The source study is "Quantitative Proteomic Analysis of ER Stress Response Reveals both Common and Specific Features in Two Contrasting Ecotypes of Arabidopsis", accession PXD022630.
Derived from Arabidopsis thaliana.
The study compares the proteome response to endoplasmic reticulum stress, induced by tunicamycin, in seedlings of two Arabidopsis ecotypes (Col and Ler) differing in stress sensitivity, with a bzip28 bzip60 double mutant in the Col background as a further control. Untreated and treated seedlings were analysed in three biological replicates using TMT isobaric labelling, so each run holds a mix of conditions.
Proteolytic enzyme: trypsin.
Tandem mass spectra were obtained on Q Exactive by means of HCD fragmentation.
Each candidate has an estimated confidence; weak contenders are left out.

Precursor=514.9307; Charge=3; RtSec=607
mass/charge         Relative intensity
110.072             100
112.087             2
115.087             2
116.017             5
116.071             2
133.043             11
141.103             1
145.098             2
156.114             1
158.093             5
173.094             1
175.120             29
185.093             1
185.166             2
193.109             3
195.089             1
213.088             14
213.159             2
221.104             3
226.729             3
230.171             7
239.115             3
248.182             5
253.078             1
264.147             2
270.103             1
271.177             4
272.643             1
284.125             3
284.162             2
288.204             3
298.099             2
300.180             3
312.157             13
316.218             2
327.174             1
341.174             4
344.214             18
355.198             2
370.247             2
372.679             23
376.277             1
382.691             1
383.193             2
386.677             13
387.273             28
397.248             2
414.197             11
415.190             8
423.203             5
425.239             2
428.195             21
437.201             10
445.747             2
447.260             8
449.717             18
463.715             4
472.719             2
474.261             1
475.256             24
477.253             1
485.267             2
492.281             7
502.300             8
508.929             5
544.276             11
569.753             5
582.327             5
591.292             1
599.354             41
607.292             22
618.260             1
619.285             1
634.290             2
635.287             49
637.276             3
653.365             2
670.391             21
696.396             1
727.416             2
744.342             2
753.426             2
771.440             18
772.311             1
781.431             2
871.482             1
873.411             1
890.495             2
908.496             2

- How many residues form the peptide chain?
  Residue count: 11.

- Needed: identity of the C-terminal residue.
  Arginine (R)

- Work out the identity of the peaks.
    175.120 y1
  288.204 y2
  387.273 y3
  502.300 y4
  599.354 y5
  300.180 y5²⁺
  670.391 y6
  771.440 y7
  908.496 y8
  344.214 b1
  475.256 b2
  635.287 b3
  386.677 b4²⁺
  437.201 b5²⁺
  472.719 b6²⁺
  158.093 y1-NH3
  271.177 y2-NH3
  370.247 y3-NH3
  582.327 y5-NH3
  653.365 y6-NH3
  753.426 y7-H2O
  890.495 y8-H2O
  445.747 y8-H2O²⁺
  618.260 b3-NH3
  428.195 b5-H2O²⁺
  463.715 b6-H2O²⁺
  569.753 b8-H2O²⁺
  619.285 b9-H2O²⁺
  316.218 a1
  447.260 a2
  607.292 a3
  508.929 parent-H2O³⁺
  145.098 internal TA-CO
  173.094 internal TA
  185.093 internal PD-CO
  185.166 internal VL-CO
  213.088 internal PD
  213.159 internal VL
  221.104 internal HT-H2O
  239.115 internal HT
  270.103 internal C(+57.02)H-CO
  284.125 internal APD
  298.099 internal C(+57.02)H
  312.157 internal PDV
  383.193 internal APDV
  425.239 internal PDVL
  110.072 immonium H
  112.087 immonium R-NH3
  133.043 immonium C(cam)
  230.171 whole tag

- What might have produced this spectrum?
  (+229.16)-NMC(+57.02)HTAPDVLR (90%)